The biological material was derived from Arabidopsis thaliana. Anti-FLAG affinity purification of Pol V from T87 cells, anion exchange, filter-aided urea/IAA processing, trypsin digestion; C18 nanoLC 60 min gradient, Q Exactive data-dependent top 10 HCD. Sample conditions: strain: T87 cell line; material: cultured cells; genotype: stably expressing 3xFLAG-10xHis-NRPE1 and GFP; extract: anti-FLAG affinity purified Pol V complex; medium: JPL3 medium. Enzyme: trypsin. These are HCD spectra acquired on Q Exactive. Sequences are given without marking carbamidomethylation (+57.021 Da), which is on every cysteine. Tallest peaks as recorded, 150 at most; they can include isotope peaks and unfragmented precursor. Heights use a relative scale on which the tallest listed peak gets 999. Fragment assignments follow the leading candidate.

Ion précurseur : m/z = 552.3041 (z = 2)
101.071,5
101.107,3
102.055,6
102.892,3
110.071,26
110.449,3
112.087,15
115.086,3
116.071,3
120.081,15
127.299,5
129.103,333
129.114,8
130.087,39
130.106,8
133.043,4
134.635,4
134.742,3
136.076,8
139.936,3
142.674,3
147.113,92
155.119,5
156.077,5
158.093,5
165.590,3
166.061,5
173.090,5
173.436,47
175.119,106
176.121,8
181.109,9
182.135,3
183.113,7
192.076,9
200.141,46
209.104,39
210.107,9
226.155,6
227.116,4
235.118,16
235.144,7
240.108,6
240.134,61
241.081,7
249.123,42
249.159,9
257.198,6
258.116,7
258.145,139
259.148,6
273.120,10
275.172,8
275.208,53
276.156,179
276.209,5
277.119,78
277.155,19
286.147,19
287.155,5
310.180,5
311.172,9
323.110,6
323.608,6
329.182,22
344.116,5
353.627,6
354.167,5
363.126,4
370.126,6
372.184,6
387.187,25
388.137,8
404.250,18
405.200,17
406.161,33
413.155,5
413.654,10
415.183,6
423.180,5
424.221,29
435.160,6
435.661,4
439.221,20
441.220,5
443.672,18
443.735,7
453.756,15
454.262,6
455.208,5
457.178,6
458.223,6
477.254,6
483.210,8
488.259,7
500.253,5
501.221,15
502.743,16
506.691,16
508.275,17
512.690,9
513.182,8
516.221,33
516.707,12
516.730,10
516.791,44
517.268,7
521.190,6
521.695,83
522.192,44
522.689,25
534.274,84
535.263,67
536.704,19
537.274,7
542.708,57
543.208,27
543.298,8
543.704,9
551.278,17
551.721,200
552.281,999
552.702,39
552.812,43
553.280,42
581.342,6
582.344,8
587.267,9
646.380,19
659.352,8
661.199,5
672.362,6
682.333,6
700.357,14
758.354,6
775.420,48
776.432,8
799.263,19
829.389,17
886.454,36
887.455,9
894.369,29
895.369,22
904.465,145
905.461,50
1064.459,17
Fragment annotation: 147.11 y1, 275.21 y2, 404.25 y3, 646.38 y5, 775.42 y6, 904.47 y7, 516.79 y8++, 200.14 b2, 329.18 b3, 458.22 b4, 587.27 b5, 700.36 b6, 829.39 b7, 129.10 y1-H2O, 130.09 y1-NH3, 257.20 y2-H2O, 886.45 y7-H2O, 443.74 y7-H2O++, 508.28 y8-NH3++, 183.11 b2-NH3, 311.17 b3-H2O, 682.33 b6-H2O, 672.36 a6, 543.30 prec-H2O++, 370.13 internal-EEE-H2O, 387.19 internal-KEE, 388.14 internal-EEE, 501.22 internal-EEEI, 101.11 Imm-K, 102.06 Imm-E, 130.11 y1-H2O isotope, 276.21 y2 isotope, 887.46 y7-H2O isotope, 905.46 y7 isotope
Match: AKEEEIEKK 0.99
Formula: C47H82N12O18 | Matched intensity: 26% | Backbone bonds with an ion: 8 of 8 | Observed mass: 1102.594 Da | Residues the ladder does not order: none